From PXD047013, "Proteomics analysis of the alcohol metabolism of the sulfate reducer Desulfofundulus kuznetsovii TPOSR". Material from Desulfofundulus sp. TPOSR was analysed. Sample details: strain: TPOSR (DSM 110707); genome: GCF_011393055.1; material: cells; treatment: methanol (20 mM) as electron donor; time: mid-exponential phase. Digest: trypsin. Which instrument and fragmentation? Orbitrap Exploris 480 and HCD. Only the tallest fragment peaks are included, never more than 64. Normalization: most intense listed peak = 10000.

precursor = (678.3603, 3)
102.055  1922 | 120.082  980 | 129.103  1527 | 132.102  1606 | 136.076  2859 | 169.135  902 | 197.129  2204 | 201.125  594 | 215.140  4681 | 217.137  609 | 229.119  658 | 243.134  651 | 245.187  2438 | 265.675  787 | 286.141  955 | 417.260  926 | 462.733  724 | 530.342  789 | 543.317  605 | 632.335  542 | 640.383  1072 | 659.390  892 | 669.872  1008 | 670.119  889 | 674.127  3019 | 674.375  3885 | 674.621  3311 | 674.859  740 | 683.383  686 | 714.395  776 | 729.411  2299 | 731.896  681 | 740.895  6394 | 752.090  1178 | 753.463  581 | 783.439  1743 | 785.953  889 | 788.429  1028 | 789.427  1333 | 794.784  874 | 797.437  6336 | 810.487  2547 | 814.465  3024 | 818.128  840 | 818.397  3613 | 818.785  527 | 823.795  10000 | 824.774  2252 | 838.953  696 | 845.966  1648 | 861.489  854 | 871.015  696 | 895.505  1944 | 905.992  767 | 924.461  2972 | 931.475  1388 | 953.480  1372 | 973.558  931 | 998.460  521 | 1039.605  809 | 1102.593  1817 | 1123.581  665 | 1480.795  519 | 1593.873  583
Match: QRLLELGYELGEEELNK
Estimated confidence: fairly high
Other contenders: none close
Mods: none; Mass error: +5.6 ppm; Explained intensity: 17%; Bonds covered: 7 of 16; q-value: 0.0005; Protein match: 2-isopropylmalate synthase (leuA, A0A1M6E579); Protein positions: 339-355; Residues whose order the peaks leave open: Q1-E5, G11-E12, E13-K17
Assigned peaks: 102.055 (Imm-E), 129.103 (y1-H2O), 136.076 (Imm-Y), 632.335 (y5), 640.383 (b5), 753.463 (b6), 810.487 (b7), 818.397 (y7), 931.475 (y8), 973.558 (b8), 1102.593 (b9)